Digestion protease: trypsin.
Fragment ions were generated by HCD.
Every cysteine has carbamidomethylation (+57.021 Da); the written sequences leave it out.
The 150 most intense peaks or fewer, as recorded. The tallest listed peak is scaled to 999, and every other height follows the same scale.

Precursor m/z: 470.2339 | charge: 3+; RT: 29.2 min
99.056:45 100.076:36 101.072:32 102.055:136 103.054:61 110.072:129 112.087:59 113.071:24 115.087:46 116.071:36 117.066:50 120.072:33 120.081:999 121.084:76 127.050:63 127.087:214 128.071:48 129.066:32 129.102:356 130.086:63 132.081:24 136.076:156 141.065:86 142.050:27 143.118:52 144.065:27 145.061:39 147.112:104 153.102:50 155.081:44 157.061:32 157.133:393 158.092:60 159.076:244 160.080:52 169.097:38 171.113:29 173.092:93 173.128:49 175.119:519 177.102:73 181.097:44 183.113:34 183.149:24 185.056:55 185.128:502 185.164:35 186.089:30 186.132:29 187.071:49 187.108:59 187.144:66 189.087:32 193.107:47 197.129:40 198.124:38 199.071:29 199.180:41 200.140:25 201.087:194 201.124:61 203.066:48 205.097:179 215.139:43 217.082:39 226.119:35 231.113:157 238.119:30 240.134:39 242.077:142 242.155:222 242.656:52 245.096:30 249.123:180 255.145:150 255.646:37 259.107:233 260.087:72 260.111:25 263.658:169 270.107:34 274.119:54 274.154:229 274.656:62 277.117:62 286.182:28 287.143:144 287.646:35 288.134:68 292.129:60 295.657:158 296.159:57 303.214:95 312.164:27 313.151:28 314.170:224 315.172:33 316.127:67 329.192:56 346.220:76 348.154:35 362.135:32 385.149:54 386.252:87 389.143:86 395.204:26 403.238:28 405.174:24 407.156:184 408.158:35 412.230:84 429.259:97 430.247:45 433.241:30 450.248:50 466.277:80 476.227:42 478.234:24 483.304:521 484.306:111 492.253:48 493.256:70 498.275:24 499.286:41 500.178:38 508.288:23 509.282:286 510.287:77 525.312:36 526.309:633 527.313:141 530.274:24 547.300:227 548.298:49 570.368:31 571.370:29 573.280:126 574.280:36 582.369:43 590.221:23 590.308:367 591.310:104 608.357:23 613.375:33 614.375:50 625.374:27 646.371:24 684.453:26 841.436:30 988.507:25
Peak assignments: 175.119 = y1 +R | 346.220 = y2 +K[Carbamyl] | 493.256 = y3 +M[Oxidation] | 590.308 = y4 +P | 295.657 = y4 2+ | 185.128 = b2 +IA | 314.170 = b3 +E | 158.092 = y1-NH3 | 329.192 = y2-NH3 | 429.259 = y3-CH4SO | 476.227 = y3-NH3 | 526.309 = y4-CH4SO | 573.280 = y4-NH3 | 263.658 = y4-CH4SO 2+ | 287.143 = y4-NH3 2+ | 625.374 = y5-CH4SO | 157.133 = a2 | 242.077 = internal GSD-H2O | 260.087 = internal GSD | 274.119 = internal FGS-H2O | 292.129 = internal FGS | 348.154 = internal AEF | 405.174 = internal AEFG | 407.156 = internal FGSD | 102.055 = imm(E) | 112.087 = imm(R-NH3) | 120.081 = imm(F) | 121.084 = imm(F) isotope | 186.132 = b2 isotope | 287.646 = y4-NH3 2+ isotope | 296.159 = y4 2+ isotope | 315.172 = b3 isotope | 408.158 = internal FGSD isotope | 527.313 = y4-CH4SO isotope | 574.280 = y4-NH3 isotope | 591.310 = y4 isotope
Suggested sequence: IAEFGSDVPM[Oxidation]K[Carbamyl]R (probable, 90%)
Modifications: oxidation on M10 and carbamylation on K11
Error: -1.3 ppm
Observed mass: 1407.680 Da